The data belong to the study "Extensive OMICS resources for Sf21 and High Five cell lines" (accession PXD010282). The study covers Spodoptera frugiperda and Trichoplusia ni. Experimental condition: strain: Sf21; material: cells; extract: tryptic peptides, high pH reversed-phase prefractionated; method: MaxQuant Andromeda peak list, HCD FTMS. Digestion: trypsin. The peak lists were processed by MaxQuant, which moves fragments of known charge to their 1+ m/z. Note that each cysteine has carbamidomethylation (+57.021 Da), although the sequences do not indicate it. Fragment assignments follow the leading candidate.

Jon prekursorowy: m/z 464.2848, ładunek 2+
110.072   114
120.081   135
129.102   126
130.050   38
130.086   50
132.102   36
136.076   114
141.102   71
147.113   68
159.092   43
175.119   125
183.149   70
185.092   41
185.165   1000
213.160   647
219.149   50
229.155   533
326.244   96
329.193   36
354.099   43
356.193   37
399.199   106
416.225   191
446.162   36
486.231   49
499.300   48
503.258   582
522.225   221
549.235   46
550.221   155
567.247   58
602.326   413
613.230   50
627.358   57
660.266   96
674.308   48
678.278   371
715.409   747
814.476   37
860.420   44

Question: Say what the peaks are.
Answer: 175.119 y1 +R, 416.225 y4 +PSG, 503.258 y5 +S, 602.326 y6 +V, 715.409 y7 +L, 814.476 y8 +V, 213.160 b2 +LV, 326.244 b3 +L, 399.199 y4-NH3, 486.231 y5-NH3, 185.165 a2, 185.092 int. SP

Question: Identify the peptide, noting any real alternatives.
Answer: LVLVSPSGR
Assignment confidence: 99%

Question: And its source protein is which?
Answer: Poxin isoform X1 (LOC118274833, A0A9R0DDC8, Spodoptera frugiperda), residues 253 to 261; number of other genes with the same peptide: 1.

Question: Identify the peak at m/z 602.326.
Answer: The signal at m/z 602.326 corresponds to y6, namely the last 6 residues (VSPSGR), charge 1+.

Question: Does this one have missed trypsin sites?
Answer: None present.

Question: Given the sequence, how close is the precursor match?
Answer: The calculated m/z equals 464.2847; accordingly, the error equals +0.1 ppm.